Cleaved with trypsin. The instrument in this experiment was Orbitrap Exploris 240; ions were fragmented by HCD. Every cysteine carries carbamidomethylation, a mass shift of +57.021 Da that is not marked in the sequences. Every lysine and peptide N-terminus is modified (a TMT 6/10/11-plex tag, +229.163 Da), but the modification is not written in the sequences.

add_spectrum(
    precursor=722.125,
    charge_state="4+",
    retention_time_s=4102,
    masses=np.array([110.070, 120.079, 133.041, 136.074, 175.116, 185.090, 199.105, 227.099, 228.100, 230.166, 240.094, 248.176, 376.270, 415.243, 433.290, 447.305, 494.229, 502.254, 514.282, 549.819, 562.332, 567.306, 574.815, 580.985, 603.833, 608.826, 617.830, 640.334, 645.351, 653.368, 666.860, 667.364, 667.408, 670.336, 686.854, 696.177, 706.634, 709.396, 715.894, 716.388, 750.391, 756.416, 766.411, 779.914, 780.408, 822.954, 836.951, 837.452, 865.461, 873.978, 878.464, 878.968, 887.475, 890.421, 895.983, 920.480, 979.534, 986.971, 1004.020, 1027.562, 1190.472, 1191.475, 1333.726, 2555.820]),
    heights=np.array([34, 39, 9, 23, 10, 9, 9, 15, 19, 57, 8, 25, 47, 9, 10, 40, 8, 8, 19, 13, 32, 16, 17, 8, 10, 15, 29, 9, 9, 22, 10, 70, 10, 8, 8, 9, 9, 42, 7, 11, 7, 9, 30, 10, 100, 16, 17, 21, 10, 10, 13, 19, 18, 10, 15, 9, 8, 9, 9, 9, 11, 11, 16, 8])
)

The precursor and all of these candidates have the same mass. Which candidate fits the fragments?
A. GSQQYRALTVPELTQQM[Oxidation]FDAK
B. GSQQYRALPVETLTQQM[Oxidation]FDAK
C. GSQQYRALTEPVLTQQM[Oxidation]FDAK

GSQQYRALTVPELTQQM[Oxidation]FDAK, choice A. Matched b and y ions: 12 for A, 8 for B and 9 for C.

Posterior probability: 98%
Fragment matches: [(120.079, "F immonium"), (136.074, "Y immonium"), (199.105, "int(PE-CO)"), (227.099, "int(PE)"), (230.166, "whole tag"), (376.270, "y1"), (447.305, "y2"), (502.254, "b7-NH3^2"), (562.332, "y3"), (567.306, "b8^2"), (608.826, "b9-H2O^2"), (617.830, "b9^2"), (667.364, "b10^2"), (709.396, "y4"), (715.894, "b11^2"), (780.408, "b12^2"), (836.951, "b13^2"), (837.452, "b13^2 isotope"), (878.464, "b14-H2O^2"), (878.968, "b14-NH3^2"), (887.475, "b14^2"), (1333.726, "b10")]